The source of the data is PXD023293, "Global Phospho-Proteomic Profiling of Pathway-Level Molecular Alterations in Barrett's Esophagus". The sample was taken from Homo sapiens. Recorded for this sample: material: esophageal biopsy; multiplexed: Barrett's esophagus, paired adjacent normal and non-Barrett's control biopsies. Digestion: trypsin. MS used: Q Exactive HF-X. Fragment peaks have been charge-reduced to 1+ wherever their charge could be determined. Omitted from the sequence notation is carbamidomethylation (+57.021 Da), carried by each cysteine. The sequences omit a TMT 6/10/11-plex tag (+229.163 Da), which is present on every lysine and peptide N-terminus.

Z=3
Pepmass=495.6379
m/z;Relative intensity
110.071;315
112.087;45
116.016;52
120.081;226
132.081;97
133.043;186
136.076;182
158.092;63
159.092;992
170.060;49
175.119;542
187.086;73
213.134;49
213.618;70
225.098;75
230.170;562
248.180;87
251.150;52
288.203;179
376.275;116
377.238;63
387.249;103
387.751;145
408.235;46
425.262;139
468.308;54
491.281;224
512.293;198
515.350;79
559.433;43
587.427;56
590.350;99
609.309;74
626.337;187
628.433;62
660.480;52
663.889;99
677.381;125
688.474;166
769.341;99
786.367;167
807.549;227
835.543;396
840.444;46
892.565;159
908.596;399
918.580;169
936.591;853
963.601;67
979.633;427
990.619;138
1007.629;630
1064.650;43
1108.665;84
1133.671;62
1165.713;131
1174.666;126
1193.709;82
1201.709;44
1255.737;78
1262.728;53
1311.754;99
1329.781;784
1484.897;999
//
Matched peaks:
175.119 y1 +R
1108.665 y7
377.238 b1 +F
491.281 b2 +N
590.350 b3 +V
677.381 b4 +S
840.444 b5 +Y
158.092 y1-NH3
515.350 y2-NH3
628.433 y3-NH3
1484.897 precursor
112.087 imm. R-NH3
120.081 imm. F
136.076 imm. Y
230.170 intact tag
Candidates:
* FNVSYLKR: highly likely, 90%
Elemental formula: C64[13C]8H115N15[15N]2O16; Share of listed intensity explained: 27%; Bond coverage: 6 of 7; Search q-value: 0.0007; Source protein: Galectin-10 (CLC, Q05315); Measured neutral mass: 1483.892 Da; Order not shown by the fragments: L6-K7